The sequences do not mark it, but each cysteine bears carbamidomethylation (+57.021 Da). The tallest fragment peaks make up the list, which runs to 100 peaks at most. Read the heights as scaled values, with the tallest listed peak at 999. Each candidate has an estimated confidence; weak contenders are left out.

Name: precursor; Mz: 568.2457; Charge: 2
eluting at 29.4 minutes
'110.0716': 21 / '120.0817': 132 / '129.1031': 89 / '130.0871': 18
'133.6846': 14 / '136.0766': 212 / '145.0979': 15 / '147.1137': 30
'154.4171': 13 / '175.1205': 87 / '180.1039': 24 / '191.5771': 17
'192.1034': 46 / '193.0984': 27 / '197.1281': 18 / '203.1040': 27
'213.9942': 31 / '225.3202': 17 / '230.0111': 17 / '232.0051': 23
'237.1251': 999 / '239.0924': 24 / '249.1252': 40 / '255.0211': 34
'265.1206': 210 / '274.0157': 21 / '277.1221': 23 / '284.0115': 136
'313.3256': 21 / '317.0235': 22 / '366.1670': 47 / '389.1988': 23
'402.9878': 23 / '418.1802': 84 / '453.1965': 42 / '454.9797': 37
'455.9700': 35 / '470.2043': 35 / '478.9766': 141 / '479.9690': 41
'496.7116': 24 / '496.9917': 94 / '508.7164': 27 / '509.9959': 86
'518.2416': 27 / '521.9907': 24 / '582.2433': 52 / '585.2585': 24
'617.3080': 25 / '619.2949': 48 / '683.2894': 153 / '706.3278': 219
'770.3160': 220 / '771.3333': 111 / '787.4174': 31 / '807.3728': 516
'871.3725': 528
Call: TYTSTEMM[+15.9949]R (tentative); alternatively TYTSTEM[+15.9949]MR (tentative)
The fragments leave the site open.
Protein match: Exocyst complex component 3 (EXOC3, O60645)
Protein positions: 346-354
Taxon: Homo sapiens
Precursor neutral mass: 1134.477 Da
Explained peaks under the best match:
  237.1251 a2
  871.3725 y7
  807.3728 y7-CH4SO
  770.3160 y6
  706.3278 y6-CH4SO
  136.0766 immonium Y
  265.1206 b2
  683.2894 b6
  175.1205 y1
  582.2433 y4
  619.2949 y5-CH4SO
  366.1670 b3
  453.1965 b4
  508.7164 y8-H2O++
  518.2416 y4-CH4SO
  389.1988 y3-CH4SO

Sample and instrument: The biological source of the sample is Homo sapiens. Dissociation method: HCD.